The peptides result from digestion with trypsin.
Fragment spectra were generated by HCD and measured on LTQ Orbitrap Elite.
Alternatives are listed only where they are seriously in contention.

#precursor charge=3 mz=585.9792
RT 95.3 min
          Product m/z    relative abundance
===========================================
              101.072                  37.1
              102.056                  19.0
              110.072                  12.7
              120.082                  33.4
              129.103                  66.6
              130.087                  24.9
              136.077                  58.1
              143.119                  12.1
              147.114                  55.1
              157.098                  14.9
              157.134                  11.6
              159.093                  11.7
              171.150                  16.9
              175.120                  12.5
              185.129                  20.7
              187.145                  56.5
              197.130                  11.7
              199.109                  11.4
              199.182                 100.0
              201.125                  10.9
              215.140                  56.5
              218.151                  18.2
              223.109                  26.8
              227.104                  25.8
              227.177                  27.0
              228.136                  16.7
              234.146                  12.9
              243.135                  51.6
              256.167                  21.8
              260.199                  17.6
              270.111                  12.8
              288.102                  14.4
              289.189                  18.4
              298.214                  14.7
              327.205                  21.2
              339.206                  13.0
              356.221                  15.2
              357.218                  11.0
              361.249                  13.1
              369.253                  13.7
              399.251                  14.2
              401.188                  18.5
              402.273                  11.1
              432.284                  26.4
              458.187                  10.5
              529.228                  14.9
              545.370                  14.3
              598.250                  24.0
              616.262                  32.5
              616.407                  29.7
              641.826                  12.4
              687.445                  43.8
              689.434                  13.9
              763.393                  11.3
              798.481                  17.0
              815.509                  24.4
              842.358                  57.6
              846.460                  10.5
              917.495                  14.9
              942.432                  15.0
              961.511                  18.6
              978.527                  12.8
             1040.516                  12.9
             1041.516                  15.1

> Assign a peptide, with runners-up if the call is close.
SPGDTASPEVQAAIATIK - 99%

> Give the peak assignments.
147.114 [y1], 260.199 [y2], 361.249 [y3], 432.284 [y4], 545.370 [y5], 616.407 [y6], 687.445 [y7], 815.509 [y8], 458.187 [b5], 529.228 [b6], 616.262 [b7], 842.358 [b9], 129.103 [y1-H2O], 130.087 [y1-NH3], 798.481 [y8-NH3], 399.251 [y8-H2O 2+], 598.250 [b7-H2O], 157.098 [a2], 256.167 [AAI internal], 270.111 [PGD internal], 327.205 [AAIA internal], 357.218 [AIAT internal], 101.072 [imm Q], 102.056 [imm E]

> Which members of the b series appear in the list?
b5, b6, b7 and b9.

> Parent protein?
Mitochondrial 37S ribosomal protein MRPS28 (CAALFM_CR01370CA, A0A1D8PRY0), residues 185 to 202.

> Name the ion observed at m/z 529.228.
m/z 529.228 is b6: the first 6 residues (SPGDTA), charge 1+.